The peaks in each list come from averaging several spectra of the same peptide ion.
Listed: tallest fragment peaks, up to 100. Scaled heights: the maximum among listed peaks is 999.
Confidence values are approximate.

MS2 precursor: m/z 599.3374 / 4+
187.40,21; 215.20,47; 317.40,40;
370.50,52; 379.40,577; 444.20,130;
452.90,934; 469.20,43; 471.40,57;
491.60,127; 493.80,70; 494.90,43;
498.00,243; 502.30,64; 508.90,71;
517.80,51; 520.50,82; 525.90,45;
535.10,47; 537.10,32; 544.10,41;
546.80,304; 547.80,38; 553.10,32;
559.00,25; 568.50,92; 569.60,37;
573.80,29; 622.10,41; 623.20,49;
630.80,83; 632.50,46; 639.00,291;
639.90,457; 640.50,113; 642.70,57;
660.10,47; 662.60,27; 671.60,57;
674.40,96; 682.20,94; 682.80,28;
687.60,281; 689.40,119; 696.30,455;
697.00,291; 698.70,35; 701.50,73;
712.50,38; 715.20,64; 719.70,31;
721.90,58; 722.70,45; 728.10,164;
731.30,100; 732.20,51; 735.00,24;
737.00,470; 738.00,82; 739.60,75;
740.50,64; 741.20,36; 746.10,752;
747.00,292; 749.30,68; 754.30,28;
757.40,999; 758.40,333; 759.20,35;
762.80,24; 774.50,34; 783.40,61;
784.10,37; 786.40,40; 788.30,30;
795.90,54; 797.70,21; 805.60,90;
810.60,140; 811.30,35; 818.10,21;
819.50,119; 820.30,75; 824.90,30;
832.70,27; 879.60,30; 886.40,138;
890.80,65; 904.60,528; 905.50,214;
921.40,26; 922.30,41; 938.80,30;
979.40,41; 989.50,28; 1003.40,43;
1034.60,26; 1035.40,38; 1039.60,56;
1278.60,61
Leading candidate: TLTAVHNAILEDIVFPTEIIGK
ID confidence: secure, 99%
Chemical formula: C110H180N26O33; Calculated mass: 2393.3206 Da; Bonds covered: 8 of 21; Protein: Small ribosomal subunit protein eS7 (rps7, Q10101)
Fragment matches: {"y7": 757.40, "y8++": 452.90, "b14++": 746.10, "y7++": 379.40, "y8": 904.60, "b14-H2O++ or y13++": 737.00, "b12++": 639.90, "b13++": 696.30, "y7 M+1": 758.40, "y8 M+1": 905.50, "b15-H2O++": 810.60, "y16++ or y8-H2O": 886.40, "b15++": 819.50, "b12-H2O++": 630.80, "b12": 1278.60, "b6": 623.20, "b2": 215.20, "y9": 1003.40, "b9": 921.40, "b10": 1034.60}

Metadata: This one is from Schizosaccharomyces pombe. Fragment ions were generated by CID. Fragment m/z values are accurate only to about 0.5.